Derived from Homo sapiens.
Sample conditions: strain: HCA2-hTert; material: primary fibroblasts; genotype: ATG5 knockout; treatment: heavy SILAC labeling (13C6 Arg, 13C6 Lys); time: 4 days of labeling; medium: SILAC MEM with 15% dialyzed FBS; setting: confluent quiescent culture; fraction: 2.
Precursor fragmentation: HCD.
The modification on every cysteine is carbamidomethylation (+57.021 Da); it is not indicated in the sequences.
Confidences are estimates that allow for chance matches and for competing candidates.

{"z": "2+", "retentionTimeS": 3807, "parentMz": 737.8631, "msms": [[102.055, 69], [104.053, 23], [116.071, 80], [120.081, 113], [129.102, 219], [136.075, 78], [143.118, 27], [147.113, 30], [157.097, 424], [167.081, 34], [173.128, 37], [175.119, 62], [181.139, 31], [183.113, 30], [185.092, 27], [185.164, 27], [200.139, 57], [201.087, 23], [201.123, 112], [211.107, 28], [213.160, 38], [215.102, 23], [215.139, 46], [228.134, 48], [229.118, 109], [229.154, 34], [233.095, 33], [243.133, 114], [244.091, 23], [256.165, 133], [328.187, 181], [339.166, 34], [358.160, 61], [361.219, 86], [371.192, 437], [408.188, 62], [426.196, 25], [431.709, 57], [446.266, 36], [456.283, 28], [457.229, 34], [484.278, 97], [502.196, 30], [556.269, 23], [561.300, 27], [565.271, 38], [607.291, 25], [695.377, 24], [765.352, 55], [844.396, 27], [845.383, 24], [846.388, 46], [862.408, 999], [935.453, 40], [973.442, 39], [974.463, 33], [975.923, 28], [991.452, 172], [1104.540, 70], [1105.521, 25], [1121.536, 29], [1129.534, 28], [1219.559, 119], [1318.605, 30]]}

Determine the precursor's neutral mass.
1473.712 Da, which is the difference m/z − 1.00728 multiplied by 2.

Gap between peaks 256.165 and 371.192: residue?
Difference 115.027, in line with aspartate (D) (residue mass 115.027).

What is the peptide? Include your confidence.
[Carbamyl]-LVDLEPGTMDSVR
Reliability: 0.99
Other contenders: none close

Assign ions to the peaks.
175.119 [y1], 361.219 [y3], 607.291 [y5], 765.352 [y7], 862.408 [y8], 431.709 [y8^2+], 991.452 [y9], 1104.540 [y10], 1219.559 [y11], 157.097 [b1], 256.165 [b2], 371.192 [b3], 484.278 [b4], 844.396 [y8-H2O], 845.383 [y8-NH3], 973.442 [y9-H2O], 129.102 [a1], 456.283 [a4], 201.123 [internal-DL-CO], 215.102 [internal-VD], 215.139 [internal-LE-CO], 229.118 [internal-DL], 233.095 [internal-TM], 243.133 [internal-LE], 328.187 [internal-VDL], 358.160 [internal-DLE], 457.229 [internal-VDLE], 502.196 [internal-PGTMD], 102.055 [E immonium], 104.053 [M immonium]

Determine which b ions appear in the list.
b1, b2, b3 and b4.